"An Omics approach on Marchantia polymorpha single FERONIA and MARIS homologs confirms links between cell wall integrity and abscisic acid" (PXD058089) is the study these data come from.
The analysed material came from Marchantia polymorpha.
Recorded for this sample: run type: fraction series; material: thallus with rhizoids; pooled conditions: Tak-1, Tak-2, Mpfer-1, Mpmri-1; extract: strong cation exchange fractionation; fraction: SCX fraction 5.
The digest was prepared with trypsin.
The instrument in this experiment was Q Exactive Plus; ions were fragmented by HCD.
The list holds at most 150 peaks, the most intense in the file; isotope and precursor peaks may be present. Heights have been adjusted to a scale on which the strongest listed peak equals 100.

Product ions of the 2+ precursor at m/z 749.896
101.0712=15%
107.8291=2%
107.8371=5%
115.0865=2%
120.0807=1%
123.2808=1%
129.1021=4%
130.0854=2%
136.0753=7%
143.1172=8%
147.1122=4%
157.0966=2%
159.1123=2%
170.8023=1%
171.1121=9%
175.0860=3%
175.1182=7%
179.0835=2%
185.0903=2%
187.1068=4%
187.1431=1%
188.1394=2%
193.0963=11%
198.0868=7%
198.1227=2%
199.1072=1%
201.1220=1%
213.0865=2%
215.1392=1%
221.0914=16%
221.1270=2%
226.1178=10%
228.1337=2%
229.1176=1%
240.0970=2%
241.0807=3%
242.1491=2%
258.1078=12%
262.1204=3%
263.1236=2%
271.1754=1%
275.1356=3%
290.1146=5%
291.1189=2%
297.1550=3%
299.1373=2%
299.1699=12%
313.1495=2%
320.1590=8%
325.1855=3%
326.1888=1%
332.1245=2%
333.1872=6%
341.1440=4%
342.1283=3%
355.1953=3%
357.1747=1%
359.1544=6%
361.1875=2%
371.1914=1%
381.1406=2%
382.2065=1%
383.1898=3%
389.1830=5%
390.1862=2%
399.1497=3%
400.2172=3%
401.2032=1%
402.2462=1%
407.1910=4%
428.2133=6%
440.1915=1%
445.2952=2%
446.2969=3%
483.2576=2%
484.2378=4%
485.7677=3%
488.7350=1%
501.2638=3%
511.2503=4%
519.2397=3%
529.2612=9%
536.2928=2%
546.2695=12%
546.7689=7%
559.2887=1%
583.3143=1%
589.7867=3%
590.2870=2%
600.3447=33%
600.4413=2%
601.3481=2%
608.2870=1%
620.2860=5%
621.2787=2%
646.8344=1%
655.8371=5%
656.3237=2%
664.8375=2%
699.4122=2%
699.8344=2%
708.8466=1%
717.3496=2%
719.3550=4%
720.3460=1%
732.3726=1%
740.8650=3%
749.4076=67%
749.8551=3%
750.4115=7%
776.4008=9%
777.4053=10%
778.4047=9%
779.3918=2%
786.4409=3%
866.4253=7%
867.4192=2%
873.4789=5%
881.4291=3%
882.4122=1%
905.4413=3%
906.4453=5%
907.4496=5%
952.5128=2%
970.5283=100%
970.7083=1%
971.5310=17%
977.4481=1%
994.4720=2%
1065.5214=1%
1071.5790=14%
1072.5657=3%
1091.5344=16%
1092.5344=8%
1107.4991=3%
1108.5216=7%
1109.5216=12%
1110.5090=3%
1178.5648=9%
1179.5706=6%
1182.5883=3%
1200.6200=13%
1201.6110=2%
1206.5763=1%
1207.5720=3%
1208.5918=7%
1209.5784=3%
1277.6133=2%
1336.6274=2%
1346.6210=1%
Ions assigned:
101.0712 → Q immonium
143.1172 → a2
157.0966 → int PS-CO
159.1123 → int SV-CO
171.1121 → b2
175.1182 → y1
185.0903 → int PS
187.1068 → int SV
199.1072 → int TP
228.1337 → int GIG
240.0970 → int QE-H2O
242.1491 → int LQ
258.1078 → int QE
271.1754 → a3
299.1699 → b3
325.1855 → int PGIG
333.1872 → y3
341.1440 → int QET-H2O
359.1544 → int QET
371.1914 → int LQE
400.2172 → a4
428.2133 → b4
485.7677 → y10++
501.2638 → a5
511.2503 → b5-H2O
529.2612 → b5
536.2928 → y11++
583.3143 → y6-NH3
600.3447 → y6
601.3481 → y6 iso1
655.8371 → y13-H2O++
656.3237 → y13-NH3++
664.8375 → y13++
699.4122 → y7
786.4409 → y8
873.4789 → y9
881.4291 → b9-H2O
882.4122 → b9-NH3
952.5128 → y10-H2O
970.5283 → y10
971.5310 → y10 iso1
1071.5790 → y11
1200.6200 → y12
Peptide call: GLQETPSSVPGIGTR, probability 0.99
PTMs: none; Elemental formula: C63H107N19O23; Backbone bonds with an ion: 10 of 14; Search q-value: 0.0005; Species: Marchantia polymorpha; Order not fixed by the main ion series: G1-L2, P10-I12, G13-T14